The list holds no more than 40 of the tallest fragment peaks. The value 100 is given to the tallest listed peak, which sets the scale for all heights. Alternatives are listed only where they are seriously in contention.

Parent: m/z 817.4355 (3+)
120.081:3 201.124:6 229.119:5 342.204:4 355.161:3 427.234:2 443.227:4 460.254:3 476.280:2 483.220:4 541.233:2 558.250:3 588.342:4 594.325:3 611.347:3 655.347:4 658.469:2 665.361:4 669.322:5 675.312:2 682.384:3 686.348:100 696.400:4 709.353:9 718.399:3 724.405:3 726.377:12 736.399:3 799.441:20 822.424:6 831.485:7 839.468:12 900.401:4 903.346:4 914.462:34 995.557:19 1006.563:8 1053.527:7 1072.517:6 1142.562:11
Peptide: DILANQALLAAVDDIDIPEQQGK
Probability: 0.90
Modifications: none
Formula: C106H176N28O38
Theoretical neutral mass: 2449.2700 Da
Intensity explained: 71%
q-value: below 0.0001
Labelled peaks:
| m/z | ion |
|---|---|
| 201.124 | a2 |
| 229.119 | b2 |
| 342.204 | b3 |
| 355.161 | int. PEQ |
| 427.234 | int. LANQ |
| 443.227 | y4-NH3 |
| 460.254 | y4 |
| 483.220 | int. PEQQ |
| 655.347 | b6 |
| 669.322 | y6-NH3 |
| 686.348 | y6 |
| 709.353 | b7-NH3 |
| 726.377 | b7 |
| 799.441 | y7 |
| 839.468 | b8 |
| 914.462 | y8 |
| 1006.563 | b10-NH3 |
| 1142.562 | y10 |

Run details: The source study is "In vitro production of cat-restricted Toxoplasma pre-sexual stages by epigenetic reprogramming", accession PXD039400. Species listed for the study: Homo sapiens and Toxoplasma gondii RH. Recorded for this sample: strain: RH AP2XII-1 mAID / AP2XI-2 mAID; material: infected human foreskin fibroblast cells; genotype: AP2XII-1 and AP2XI-2 conditional double knockdown (auxin-inducible degron); treatment: indole-3-acetic acid (AP2 depletion); time: 48 h; medium: DMEM with 10% fetal bovine serum. Peptides were produced with trypsin as the protease. The instrument in this experiment was Q Exactive HF.